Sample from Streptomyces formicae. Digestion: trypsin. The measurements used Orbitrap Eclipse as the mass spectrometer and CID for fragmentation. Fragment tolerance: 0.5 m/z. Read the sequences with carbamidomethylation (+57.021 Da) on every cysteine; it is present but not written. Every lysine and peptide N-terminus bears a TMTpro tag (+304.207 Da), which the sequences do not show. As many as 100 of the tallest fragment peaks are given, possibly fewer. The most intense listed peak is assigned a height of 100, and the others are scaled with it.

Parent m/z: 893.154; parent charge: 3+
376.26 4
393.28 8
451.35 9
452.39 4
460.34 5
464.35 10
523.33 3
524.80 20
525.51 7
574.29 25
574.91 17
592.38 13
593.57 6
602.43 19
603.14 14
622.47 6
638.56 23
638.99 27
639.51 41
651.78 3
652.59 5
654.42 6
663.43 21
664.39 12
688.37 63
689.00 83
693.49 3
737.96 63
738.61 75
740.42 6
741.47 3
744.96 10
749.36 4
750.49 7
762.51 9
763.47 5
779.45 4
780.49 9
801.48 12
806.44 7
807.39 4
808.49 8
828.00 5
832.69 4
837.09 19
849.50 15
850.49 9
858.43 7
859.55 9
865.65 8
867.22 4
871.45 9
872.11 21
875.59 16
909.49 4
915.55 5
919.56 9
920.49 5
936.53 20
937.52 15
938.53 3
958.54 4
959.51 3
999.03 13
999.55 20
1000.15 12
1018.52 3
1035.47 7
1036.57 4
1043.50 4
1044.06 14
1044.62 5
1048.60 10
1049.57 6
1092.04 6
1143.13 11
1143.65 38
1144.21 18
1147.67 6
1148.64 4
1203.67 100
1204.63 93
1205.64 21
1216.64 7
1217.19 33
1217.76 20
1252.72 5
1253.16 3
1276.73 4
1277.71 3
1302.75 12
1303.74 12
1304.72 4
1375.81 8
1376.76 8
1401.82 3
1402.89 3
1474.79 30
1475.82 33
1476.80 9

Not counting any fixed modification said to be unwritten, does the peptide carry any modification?
The answer is no.

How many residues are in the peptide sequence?
The peptide has 23 residues.

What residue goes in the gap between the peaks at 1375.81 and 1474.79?
The distance between the peaks is 98.98, which fits the residue mass of valine (V), 99.07.

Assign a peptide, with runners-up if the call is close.
APEFGLEVEVVPAVSSVAQAFAR
Assignment confidence: very strong, 99%

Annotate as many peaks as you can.
- 1203.67: y12
- 1204.63: y12 iso1
- 737.96: b11++
- 688.37: b10++
- 1475.82: b11 iso1
- 1474.79: b11
- 638.99: b9++
- 663.43: y6
- 936.53: y9
- 602.43: b3
- 937.52: y9 iso1
- 849.50: y8
- 1044.06: b18++
- 592.38: y5
- 664.39: y6 iso1
- 1302.75: y13
- 1303.74: y13 iso1
- 464.35: y4
- 1048.60: b7
- 762.51: y7
- 919.56: b6
- 850.49: y8 iso1
- 1375.81: b10
- 393.28: y3
- 1376.76: b10 iso1
- 1216.64: b21++
- 806.44: b5
- 1049.57: b7 iso1
- 593.57: y5 iso1
- 1147.67: b8
- 763.47: y7 iso1
- 920.49: b6 iso1
- 958.54: b16++
- 807.39: b5 iso1
- 1276.73: b9
- 1148.64: b8 iso1
- 749.36: b4
- 1401.82: y14
- 1277.71: b9 iso1
- 1402.89: y14 iso1
- 1018.52: y10-NH3